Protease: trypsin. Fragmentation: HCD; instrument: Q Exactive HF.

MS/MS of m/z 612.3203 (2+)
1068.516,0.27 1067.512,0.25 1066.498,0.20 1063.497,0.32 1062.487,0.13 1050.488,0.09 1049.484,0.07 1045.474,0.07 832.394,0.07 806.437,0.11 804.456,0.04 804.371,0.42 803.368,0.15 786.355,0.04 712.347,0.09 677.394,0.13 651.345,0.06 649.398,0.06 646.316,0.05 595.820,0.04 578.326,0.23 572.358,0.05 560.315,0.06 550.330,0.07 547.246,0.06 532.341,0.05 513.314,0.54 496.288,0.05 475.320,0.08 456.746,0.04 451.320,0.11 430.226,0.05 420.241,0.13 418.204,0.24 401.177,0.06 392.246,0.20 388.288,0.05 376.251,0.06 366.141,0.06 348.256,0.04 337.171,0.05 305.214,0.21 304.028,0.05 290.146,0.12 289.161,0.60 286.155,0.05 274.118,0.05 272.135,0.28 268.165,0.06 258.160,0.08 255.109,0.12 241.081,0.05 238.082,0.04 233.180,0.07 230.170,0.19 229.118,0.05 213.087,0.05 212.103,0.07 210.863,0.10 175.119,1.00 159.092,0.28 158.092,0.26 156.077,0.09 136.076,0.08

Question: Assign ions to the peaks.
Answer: {"175.119": "y1", "289.161": "y2", "418.204": "y3", "547.246": "y4", "646.316": "y5", "832.394": "y6", "392.246": "b1", "578.326": "b2", "677.394": "b3", "806.437": "b4", "158.092": "y1-NH3", "272.135": "y2-NH3", "401.177": "y3-NH3", "560.315": "b2-H2O", "550.330": "a2", "649.398": "a3", "229.118": "internal VE", "258.160": "internal WV-CO", "286.155": "internal WV", "159.092": "Imm-W", "305.214": "tag ion"}

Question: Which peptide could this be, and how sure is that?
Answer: [TMTpro]-SWVEENR
Certainty: almost certain, 99%

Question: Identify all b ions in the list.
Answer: b1, b2, b3 and b4.

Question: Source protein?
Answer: 3-hydroxyanthranilate 3,4-dioxygenase (Haao, P46953), residues 9 to 15.

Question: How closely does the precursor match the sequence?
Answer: The m/z calculates to 612.3206, so the error is -0.5 ppm.